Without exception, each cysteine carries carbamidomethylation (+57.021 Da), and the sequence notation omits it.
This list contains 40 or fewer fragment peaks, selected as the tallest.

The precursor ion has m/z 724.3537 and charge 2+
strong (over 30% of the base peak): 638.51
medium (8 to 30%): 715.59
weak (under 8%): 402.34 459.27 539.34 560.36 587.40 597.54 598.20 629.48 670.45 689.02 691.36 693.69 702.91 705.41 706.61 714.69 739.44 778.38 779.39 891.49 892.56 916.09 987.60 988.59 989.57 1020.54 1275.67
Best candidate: ATPGTEISMTGPTGK (99%)
Modifications: none
Chemical formula: C60H102N16O23S
Monoisotopic mass: 1446.7024 Da
Precursor mass error: -6.6 ppm
Matched intensity: 81%
Backbone bonds with an ion: 5 of 14
Peak annotations: {"459.27": "y_5", "560.36": "y_6", "629.48": "y_13-H2O(2+)", "638.51": "y_13(2+)", "715.59": "p-H2O(2+)", "778.38": "y_8", "779.39": "y_8+i", "891.49": "y_9", "892.56": "y_9+i"}

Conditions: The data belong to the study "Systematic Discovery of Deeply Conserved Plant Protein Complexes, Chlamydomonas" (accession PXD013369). The specimen is from Chlamydomonas reinhardtii. Conditions of this sample: run type: fraction series; strain: UTEX 2337 (cell wall-less); material: whole cells; extract: nuclear extract (CelLytic PN kit); method: size exclusion fractionation (BioSep-SEC-s4000), Orbitrap Fusion; fraction: 34. Digestion: trypsin. Expect fragment mass errors of up to 0.5 m/z.